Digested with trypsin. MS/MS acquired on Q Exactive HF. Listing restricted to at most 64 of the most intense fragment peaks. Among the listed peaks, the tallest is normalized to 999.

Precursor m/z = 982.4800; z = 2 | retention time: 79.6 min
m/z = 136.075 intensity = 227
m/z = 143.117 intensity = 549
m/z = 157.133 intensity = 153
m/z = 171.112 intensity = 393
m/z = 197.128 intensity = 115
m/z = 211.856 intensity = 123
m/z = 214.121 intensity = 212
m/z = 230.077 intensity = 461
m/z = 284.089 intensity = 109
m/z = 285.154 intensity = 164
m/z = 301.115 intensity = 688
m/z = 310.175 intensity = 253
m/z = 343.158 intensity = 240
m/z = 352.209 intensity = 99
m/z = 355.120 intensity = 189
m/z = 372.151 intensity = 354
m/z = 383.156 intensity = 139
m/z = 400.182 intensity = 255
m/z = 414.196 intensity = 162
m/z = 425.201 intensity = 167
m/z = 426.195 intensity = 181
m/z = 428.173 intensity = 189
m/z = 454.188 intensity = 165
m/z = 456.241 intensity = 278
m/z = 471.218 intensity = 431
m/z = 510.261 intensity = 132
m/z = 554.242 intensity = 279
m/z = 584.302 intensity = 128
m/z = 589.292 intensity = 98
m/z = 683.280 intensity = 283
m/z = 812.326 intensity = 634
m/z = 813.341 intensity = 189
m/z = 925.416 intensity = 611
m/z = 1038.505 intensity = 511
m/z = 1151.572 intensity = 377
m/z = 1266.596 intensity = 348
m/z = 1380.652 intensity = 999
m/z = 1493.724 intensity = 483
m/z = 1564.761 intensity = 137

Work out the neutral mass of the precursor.
In daltons, 1962.945, from (m/z − 1.00728) × 2.

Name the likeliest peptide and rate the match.
AVNDAINDLLIEEEDYK, 0.99

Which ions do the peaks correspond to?
136.08 is immonium Y; 143.12 is a2; 171.11 is b2; 230.08 is ND internal; 285.15 is b3; 301.12 is NDA internal; 310.18 is y2; 343.16 is IND internal; 383.16 is b4-NH3; 400.18 is b4; 414.20 is NDAI internal; 425.20 is y3; 454.19 is b5-NH3; 456.24 is INDL internal; 471.22 is b5; 554.24 is y4; 584.30 is b6; 683.28 is y5; 812.33 is y6; 925.42 is y7; 1038.51 is y8; 1151.57 is y9; 1266.60 is y10; 1380.65 is y11; 1493.72 is y12; 1564.76 is y13

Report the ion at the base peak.
The peak at m/z 1380.652 is y11: the last 11 residues (NDLLIEEEDYK), charge 1+.

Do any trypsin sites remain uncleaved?
The peptide contains none.